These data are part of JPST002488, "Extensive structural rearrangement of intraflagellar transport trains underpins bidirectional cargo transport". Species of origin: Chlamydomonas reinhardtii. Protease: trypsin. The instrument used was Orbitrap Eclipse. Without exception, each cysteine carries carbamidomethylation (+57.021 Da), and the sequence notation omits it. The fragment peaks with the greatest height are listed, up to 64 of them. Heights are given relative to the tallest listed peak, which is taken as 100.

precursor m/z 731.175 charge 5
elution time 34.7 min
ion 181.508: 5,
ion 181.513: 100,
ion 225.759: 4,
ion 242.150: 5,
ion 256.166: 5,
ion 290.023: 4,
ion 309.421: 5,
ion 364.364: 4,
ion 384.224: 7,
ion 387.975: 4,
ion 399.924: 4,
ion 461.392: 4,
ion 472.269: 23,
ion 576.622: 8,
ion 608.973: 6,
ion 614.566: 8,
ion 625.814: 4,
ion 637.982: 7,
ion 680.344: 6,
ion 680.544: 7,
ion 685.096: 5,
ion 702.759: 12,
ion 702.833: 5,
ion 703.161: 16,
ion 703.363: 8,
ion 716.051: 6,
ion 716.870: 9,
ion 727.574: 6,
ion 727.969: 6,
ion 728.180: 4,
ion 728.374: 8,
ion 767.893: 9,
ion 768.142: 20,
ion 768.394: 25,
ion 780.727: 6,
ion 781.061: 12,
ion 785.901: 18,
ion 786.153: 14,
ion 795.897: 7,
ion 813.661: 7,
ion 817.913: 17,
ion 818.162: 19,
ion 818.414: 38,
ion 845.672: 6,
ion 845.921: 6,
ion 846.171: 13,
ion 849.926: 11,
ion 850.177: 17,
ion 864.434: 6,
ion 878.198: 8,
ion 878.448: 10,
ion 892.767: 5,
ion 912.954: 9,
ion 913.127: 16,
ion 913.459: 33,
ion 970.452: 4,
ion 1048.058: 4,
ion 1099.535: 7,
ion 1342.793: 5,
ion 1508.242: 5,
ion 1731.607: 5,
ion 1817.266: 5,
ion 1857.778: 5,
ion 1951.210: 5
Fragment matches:
ion	m/z
y23(3+)	818.414
y8(2+)	472.269
y33(5+)	702.759
y22(3+) M+1	781.061
y17(2+)	912.954
y16(3+)	576.622
y15(2+)	795.897
y18(3+)	637.982
b4	384.224
prec-H2O(5+)	727.574
y22(3+)	780.727
y17(3+)	608.973
y16(2+)	864.434
b3	256.166
Rank 1: AALQEAGFKPGELSDLLSPHGMGLSSDVRPDTISR
How sure: very likely, 90%
Also possible: none in contention
Formula: C157H255N45O53S; Calculated mass: 3650.8363 Da; Share of listed intensity explained: 22%; Bond coverage: 10 of 34; Protein: Uncharacterized protein (CHLRE_04g228550v5, A0A2K3DUU5); Location: 790-824; Measured neutral mass: 3650.839 Da; Order taken from the database: E5-E12, S14-L17, G21-D27, V28-R35